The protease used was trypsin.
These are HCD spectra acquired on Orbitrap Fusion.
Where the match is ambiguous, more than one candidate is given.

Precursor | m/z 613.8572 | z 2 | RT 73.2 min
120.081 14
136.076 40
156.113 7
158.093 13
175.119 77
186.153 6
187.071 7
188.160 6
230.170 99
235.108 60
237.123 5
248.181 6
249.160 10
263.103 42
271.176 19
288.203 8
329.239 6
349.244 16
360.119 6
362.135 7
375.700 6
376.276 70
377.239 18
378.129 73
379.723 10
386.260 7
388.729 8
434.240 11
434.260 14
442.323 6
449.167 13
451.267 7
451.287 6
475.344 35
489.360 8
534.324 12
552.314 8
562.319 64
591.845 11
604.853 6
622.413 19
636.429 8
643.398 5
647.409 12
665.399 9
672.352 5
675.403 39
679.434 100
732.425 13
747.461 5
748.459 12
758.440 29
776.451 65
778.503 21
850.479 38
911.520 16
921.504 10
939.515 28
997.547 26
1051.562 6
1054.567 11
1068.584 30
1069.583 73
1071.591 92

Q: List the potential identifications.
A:
1. [TMT6plex]-FGQLTYLR, probability 99%

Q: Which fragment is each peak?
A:
120.081,immonium F
136.076,immonium Y
158.093,y(1)-NH3
175.119,y(1)
230.170,cleaved tag
271.176,y(2)-NH3
288.203,y(2)
349.244,a(1)
377.239,b(1)
434.240,y(3)-NH3
434.260,b(2)
451.267,y(3)
534.324,a(3)
552.314,y(4)
562.319,b(3)
604.853,prec-H2O++
647.409,a(4)
665.399,y(5)
675.403,b(4)
748.459,a(5)
758.440,b(5)-H2O
776.451,b(5)
850.479,y(7)
911.520,a(6)
921.504,b(6)-H2O
939.515,b(6)

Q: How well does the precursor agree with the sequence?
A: With a calculated m/z of 613.8584, the error comes to -1.9 ppm.